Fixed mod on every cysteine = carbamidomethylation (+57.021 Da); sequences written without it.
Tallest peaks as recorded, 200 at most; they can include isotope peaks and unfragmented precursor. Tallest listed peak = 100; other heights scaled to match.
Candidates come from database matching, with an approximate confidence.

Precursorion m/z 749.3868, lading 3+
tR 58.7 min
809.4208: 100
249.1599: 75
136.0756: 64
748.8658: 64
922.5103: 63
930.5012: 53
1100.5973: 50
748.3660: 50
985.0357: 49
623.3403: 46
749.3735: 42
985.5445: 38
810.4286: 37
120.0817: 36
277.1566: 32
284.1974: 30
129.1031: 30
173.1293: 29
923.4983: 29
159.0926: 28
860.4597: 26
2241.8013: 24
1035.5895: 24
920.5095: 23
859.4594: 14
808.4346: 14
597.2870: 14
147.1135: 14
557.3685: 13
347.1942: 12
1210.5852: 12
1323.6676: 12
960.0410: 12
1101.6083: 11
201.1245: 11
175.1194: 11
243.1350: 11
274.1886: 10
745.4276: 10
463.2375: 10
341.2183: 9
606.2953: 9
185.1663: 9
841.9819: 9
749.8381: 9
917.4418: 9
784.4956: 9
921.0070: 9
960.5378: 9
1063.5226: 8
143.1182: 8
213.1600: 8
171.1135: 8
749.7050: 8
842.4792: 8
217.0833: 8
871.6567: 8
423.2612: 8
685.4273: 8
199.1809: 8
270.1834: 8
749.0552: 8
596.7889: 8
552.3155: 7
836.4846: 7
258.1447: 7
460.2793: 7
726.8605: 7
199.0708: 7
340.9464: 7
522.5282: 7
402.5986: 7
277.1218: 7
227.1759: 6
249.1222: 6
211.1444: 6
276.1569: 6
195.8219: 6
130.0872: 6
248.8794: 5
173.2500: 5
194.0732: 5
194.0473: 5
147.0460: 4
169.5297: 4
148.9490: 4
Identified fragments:
147.1135 y1
276.1569 y2
347.1942 y3
460.2793 y4
623.3403 y5
809.4208 y6
922.5103 y7
1035.5895 y8
201.1245 b2
552.3155 b5
808.4346 b7
1210.5852 b11
1323.6676 b12
129.1031 y1-H2O
130.0872 y1-NH3
258.1447 y2-H2O
1063.5226 b10-H2O
596.7889 b11-H2O++
597.2870 b11-NH3++
173.1293 a2
749.0552 precursor+++
463.2375 int(LWY)
136.0756 imm. Y
159.0926 imm. W
810.4286 y6 M+1
Peptide call: LSTHLQQEGSELLWYLAEK with an M+1 precursor
Certainty: 0.90
Mods: none | Calculated monoisotopic mass: 2244.1426 Da | Bond coverage: 11 of 18 | Organism: Homo sapiens | Precursor neutral mass: 2245.139 Da (M+1 peak) | Residues the ladder does not order: L1-S2, T3-L5, E8-E11

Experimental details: Origin (species): Homo sapiens. Protease: trypsin. Fragmented by HCD.